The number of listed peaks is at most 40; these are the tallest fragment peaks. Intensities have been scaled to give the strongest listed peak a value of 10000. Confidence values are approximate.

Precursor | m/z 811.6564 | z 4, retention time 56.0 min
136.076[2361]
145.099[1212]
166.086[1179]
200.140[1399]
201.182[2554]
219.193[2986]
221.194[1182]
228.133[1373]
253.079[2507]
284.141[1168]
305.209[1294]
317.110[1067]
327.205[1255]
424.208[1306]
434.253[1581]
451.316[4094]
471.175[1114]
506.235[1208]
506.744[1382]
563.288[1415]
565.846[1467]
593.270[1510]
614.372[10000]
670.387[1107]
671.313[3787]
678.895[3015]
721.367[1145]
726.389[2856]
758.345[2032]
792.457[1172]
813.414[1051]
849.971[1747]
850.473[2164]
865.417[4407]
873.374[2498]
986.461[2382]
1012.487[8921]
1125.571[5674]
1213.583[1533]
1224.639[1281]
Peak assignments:
* 451.32 = y1
* 565.85 = y7²⁺
* 614.37 = y8²⁺
* 678.90 = y9²⁺
* 792.46 = y11²⁺
* 849.97 = y12²⁺
* 317.11 = b3
* 136.08 = Y immonium
* 850.47 = y12²⁺+i
Best match: SDNYEFETLFDALDNIEPPTRPLDK[iTRAQ8plex]
P(correct): 0.90
Elemental formula: C138[13C]7H219N34[15N]O49 | Calculated mass: 3242.5926 Da | Bond coverage: 7 of 24 | Source protein: Elongation factor 1-alpha (EF1a, G3EQI7) | Location: 36-60 | Species: Penaeus vannamei | Measured neutral mass: 3242.596 Da | Stretches of unproven order: S1-N3, Y4-L13, N15-I16, P19-D24

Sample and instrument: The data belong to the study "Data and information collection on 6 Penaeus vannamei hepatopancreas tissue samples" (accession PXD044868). Organism of origin: Penaeus vannamei. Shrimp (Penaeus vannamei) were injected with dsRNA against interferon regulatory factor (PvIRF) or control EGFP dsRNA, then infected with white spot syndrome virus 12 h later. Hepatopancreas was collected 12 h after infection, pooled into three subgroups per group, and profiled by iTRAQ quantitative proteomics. Recorded for this sample: material: hepatopancreas; treatment: white spot syndrome virus infection; time: 12 h post infection. Proteolytic enzyme: trypsin. MS/MS acquired on Q Exactive HF.